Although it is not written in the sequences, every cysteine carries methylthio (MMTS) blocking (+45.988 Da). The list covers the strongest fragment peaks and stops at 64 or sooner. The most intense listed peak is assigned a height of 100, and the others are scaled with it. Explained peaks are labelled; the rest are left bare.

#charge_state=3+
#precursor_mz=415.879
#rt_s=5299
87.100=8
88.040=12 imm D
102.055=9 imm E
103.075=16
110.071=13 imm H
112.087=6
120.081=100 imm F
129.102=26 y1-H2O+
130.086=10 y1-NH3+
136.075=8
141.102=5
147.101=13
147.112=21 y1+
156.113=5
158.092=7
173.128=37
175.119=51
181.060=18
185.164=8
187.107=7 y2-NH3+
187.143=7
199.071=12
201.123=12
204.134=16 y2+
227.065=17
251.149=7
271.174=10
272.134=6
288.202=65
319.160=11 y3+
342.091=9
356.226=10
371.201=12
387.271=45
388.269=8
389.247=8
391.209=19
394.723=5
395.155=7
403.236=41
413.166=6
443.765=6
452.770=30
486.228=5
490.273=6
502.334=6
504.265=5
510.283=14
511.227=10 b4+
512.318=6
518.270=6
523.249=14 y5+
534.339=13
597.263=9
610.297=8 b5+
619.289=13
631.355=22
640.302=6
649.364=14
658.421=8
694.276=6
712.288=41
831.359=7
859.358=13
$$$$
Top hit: MIHEVLGFDGK (probable, 90%)
Calculated monoisotopic mass: 1244.6223 Da
Cleavages seen: 6 of 10
Protein's organism: Saccharomyces cerevisiae
Precursor neutral mass: 1244.615 Da
Order not shown by the fragments: M1-E4, G7-F8

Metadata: Derived from Saccharomyces cerevisiae. Experimental condition: material: whole cell lysate, affinity pulldown eluate; medium: YPD; time: mid-exponential phase. Protein digestion was performed with trypsin. The mass spectrometer was Q Exactive.